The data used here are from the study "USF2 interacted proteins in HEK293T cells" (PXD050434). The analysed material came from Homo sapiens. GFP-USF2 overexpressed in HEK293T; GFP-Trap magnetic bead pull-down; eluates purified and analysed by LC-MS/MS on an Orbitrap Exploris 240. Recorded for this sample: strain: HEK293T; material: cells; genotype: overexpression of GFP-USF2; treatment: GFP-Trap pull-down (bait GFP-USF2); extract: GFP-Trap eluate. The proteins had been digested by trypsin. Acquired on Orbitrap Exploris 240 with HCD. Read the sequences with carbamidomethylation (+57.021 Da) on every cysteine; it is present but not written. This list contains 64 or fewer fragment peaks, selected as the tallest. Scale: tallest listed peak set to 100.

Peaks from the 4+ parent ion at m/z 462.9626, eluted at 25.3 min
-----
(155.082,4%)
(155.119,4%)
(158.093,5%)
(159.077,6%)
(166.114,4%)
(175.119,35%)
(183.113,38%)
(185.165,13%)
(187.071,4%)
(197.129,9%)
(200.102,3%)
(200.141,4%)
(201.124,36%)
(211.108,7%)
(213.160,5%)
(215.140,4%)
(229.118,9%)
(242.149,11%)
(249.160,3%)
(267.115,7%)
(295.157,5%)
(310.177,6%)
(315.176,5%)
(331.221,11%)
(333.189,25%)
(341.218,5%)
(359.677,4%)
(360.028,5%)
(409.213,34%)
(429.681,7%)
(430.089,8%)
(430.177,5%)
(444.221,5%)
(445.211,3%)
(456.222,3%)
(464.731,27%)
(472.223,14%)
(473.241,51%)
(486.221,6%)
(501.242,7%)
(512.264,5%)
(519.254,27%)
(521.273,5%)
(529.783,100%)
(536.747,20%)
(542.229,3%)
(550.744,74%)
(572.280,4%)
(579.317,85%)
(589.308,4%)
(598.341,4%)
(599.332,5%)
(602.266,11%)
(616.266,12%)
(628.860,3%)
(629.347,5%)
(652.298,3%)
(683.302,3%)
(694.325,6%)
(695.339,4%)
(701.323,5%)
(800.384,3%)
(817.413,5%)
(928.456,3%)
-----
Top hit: unknown